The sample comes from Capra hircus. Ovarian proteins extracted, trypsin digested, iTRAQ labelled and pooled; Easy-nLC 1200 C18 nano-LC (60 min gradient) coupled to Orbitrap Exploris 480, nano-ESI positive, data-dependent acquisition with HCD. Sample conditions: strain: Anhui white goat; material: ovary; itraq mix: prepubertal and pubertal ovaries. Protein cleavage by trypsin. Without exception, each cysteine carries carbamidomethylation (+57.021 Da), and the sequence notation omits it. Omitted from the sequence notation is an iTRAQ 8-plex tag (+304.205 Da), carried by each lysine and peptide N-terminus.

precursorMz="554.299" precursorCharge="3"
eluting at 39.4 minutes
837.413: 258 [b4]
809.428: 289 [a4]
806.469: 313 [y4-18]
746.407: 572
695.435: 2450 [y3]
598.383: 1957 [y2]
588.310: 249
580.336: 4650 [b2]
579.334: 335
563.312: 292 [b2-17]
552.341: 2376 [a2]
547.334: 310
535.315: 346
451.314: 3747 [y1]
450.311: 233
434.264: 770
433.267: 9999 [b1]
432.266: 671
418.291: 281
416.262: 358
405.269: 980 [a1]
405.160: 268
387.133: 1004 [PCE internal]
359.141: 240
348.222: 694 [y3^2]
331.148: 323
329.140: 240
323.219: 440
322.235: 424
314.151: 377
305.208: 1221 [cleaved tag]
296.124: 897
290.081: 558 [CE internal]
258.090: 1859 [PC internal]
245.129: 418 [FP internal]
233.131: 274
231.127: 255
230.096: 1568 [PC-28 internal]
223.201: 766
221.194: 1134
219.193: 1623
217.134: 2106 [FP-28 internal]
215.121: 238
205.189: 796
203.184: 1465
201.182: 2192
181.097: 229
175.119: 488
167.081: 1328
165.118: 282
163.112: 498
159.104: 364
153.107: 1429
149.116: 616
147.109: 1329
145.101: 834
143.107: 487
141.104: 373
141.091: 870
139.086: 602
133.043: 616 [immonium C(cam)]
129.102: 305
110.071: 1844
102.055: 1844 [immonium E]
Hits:
1. QFPCEPFK | 99%
Chemical formula: C63[13C]14H117N17[15N]2O19S
Monoisotopic mass: 1659.8904 Da
Intensity explained: 58%
Backbone bonds with an ion: 6 of 7
Residues whose order the peaks leave open: P3-C4